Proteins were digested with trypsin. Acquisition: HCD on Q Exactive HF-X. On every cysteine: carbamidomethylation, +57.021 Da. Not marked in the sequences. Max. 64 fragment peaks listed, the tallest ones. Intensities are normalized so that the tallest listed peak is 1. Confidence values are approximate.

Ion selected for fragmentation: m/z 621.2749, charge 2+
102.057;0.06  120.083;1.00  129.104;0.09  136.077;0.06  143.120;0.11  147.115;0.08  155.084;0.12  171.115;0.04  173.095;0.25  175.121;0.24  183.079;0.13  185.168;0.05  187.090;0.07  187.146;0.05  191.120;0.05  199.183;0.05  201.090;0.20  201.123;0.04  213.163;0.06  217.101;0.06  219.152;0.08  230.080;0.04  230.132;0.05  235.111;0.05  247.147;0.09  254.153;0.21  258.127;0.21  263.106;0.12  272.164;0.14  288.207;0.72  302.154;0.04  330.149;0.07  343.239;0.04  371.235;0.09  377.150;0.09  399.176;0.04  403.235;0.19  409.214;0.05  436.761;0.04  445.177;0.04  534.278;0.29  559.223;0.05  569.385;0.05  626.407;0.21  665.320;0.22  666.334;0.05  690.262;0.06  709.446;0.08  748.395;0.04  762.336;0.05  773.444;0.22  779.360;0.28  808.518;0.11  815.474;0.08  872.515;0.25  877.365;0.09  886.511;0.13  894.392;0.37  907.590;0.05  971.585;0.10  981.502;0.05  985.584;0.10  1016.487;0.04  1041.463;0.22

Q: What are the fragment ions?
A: 175.12 = y1; 288.21 = y2; 403.24 = y3; 534.28 = y4; 665.32 = y5; 779.36 = y6; 894.39 = y7; 1041.46 = y8; 201.09 = b2; 762.34 = y6-NH3; 877.37 = y7-NH3; 183.08 = b2-H2O; 330.15 = b3-H2O; 445.18 = b4-H2O; 559.22 = b5-H2O; 690.26 = b6-H2O; 102.06 = a1; 173.10 = a2; 230.08 = internal-DN; 235.11 = internal-FD-CO; 263.11 = internal-FD; 377.15 = internal-FDN; 120.08 = F immonium

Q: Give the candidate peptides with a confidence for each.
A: EAFDNMMDIR - 99%
Probably mixed in: ASIVVM(ox)GPLLAR, 2+, precursor 621.87. Ions: 272.16 = b3; 371.24 = b4; 569.39 = y5; 626.41 = y6; 773.44 = y7; 872.52 = y8; 971.59 = y9